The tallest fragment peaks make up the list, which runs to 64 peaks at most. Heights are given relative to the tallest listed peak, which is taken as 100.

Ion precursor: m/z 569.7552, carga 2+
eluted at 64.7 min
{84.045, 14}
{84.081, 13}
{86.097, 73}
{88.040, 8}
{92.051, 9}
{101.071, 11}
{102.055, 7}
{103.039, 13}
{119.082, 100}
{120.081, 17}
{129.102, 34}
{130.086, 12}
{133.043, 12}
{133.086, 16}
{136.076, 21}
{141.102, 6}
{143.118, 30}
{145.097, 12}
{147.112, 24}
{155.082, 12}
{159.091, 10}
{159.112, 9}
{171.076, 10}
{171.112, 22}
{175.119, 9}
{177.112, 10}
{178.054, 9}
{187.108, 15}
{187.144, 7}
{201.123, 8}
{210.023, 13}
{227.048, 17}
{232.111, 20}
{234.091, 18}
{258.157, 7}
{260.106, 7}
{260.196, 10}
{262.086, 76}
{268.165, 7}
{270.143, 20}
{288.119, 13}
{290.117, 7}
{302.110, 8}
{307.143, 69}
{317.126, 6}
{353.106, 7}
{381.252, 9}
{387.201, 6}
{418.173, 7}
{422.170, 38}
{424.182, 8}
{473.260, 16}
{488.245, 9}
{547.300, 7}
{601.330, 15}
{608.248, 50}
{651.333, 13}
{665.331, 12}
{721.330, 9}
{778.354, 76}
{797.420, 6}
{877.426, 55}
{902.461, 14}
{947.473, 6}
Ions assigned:
778.354 → y6
262.086 → b2
86.097 → imm(L/I)
307.143 → y2
877.426 → y7
608.248 → y4
422.170 → y3
129.102 → y1-H2O
143.118 → int(GI-CO)
147.112 → y1
171.112 → int(GI)
232.111 → int(C[Carbamidomethyl]V-CO)
234.091 → a2
84.081 → imm(K-NH3)
133.043 → imm(C(cam))
130.086 → y1-NH3
159.091 → imm(W)
721.330 → y5
290.117 → y2-NH3
418.173 → b4
260.106 → int(C[Carbamidomethyl]V)
317.126 → int(C[Carbamidomethyl]VG)
Likeliest peptide: TC[Carbamidomethyl]VGIWN[Deamidated]C[Carbamidomethyl]K, probability 99%
Mods: carbamidomethylation on C2, deamidation on N7 and carbamidomethylation on C8
Error: +1.0 ppm
Intensity explained: 55%

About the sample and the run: Peptides were produced with trypsin as the protease. Acquisition: HCD on Q Exactive.